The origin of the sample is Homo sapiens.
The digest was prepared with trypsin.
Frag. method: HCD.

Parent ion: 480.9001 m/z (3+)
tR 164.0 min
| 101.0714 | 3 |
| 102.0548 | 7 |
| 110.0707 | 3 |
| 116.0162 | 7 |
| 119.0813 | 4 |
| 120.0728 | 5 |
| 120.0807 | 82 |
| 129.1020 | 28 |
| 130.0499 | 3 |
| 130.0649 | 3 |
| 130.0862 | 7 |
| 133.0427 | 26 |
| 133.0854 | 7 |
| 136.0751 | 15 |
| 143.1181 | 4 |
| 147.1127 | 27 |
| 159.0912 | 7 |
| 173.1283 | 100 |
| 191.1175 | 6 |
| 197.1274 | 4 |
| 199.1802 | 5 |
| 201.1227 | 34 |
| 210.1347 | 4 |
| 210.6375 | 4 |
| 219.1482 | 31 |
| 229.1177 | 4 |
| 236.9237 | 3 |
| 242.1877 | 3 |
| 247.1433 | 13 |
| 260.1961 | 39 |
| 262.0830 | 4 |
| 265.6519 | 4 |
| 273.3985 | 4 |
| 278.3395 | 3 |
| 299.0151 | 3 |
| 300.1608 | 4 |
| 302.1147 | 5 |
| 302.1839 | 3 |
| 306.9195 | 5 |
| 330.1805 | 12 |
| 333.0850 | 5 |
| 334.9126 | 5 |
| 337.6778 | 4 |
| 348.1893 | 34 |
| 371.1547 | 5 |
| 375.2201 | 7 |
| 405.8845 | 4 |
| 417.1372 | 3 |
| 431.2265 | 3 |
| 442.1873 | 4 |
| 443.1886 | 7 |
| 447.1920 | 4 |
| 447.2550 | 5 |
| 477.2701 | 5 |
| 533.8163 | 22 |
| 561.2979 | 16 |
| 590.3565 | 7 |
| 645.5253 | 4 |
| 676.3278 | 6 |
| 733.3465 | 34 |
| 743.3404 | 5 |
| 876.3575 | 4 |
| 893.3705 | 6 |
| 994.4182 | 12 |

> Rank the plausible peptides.
SIFVTC[+57.0215]GDWDLK
P(correct): 99%
Other possibilities: none found

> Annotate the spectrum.
| m/z | ion |
|---|---|
| 173.1283 | a(2) |
| 120.0807 | imm(F) |
| 260.1961 | y(2) |
| 733.3465 | y(6) |
| 348.1893 | b(3) |
| 201.1227 | b(2) |
| 219.1482 | FV-28 internal |
| 129.1020 | y(1)-18 |
| 147.1127 | y(1) |
| 133.0427 | imm(C(cam)) |
| 561.2979 | y(4) |
| 247.1433 | FV internal |
| 994.4182 | y(8) |
| 330.1805 | b(3)-18 |
| 375.2201 | y(3) |
| 159.0912 | imm(W) |
| 130.0862 | y(1)-17 |
| 676.3278 | y(5) |
| 893.3705 | y(7) |
| 447.2550 | b(4) |
| 333.0850 | C[+57.0215]GD internal |
| 229.1177 | DL internal |
| 447.1920 | y(7)^2 |
| 876.3575 | y(7)-17 |
| 262.0830 | TC[+57.0215] internal |
| 417.1372 | DWD internal |

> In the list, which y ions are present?
y1, y2, y3, y4, y5, y6, y7 and y8.

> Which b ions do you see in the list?
b2, b3 and b4.